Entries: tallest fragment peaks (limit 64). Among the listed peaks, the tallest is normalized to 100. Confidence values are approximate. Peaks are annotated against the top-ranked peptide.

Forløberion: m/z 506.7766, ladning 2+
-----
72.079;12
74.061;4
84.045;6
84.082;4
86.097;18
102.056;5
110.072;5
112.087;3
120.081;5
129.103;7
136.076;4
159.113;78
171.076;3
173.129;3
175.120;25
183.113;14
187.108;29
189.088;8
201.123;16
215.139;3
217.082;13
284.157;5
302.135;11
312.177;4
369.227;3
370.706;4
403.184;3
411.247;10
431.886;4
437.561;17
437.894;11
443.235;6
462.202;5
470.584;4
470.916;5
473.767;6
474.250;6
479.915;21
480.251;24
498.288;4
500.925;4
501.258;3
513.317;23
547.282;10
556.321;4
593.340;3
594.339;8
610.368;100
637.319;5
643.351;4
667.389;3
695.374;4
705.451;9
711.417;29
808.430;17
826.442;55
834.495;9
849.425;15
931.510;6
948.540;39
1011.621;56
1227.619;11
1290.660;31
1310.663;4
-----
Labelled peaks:
72.079: immonium V
74.061: immonium T
112.087: immonium R-NH3
159.113: a2
175.120: y1
187.108: b2
189.088: DT-CO internal
217.082: DT internal
302.135: b3
403.184: b4
513.317: y5
593.340: y6-NH3
610.368: y6
711.417: y7
808.430: y8-H2O
826.442: y8
Peptide candidates:
1) SVDTPPAAVR 0.99
Formula: C43H73N13O15
Monoisotopic mass: 1011.5349 Da
Error: +3.7 ppm
Intensity explained: 47%
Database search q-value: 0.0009
Precursor neutral mass: 1011.539 Da
Residues the ladder does not order: S1-V2, P6-V9

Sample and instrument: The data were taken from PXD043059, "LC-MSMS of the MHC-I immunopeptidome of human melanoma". Sample origin: Homo sapiens. Sample details: extract: MHC class I immunoprecipitated peptides. The workflow contained no protease digestion step. For these measurements the instrument was orbitrap.